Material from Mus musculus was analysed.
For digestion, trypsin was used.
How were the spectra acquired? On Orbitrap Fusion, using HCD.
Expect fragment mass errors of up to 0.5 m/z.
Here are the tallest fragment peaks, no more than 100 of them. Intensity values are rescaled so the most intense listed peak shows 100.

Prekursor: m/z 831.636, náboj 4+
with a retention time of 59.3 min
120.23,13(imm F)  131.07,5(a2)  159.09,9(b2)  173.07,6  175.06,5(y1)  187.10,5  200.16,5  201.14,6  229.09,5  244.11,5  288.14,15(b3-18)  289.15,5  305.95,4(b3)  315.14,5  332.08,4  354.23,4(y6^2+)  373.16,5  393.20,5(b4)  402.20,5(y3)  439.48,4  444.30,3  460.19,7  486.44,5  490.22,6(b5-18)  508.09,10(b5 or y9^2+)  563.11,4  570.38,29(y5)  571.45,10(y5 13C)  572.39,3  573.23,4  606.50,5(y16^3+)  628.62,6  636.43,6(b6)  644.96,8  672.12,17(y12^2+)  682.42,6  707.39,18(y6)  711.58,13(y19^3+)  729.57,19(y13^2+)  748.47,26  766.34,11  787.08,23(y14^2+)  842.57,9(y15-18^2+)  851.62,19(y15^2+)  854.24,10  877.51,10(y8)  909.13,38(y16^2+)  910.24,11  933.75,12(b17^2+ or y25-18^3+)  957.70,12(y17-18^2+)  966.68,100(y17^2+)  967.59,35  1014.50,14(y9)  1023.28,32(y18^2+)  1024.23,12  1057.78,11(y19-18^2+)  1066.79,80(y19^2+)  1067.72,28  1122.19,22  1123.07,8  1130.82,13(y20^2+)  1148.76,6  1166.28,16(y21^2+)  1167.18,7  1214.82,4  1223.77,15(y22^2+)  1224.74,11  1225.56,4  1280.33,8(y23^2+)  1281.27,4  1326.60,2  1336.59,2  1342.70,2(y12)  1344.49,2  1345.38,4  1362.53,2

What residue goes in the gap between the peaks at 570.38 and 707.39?
Gap: 137.01 | Match: histidine (H) | Residue mass: 137.06

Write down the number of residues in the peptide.
Its length is 30 residues.

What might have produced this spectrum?
GTFSDQELDAQSLDDEDDSLQHAVHPALNR - 99%

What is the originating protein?
SLAIN motif-containing protein 2 (Slain2, Q8CI08), residues 313 to 342.

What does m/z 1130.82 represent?
Identity of m/z 1130.82: y20^2+ - the last 20 residues (QSLDDEDDSLQHAVHPALNR), charge 2+.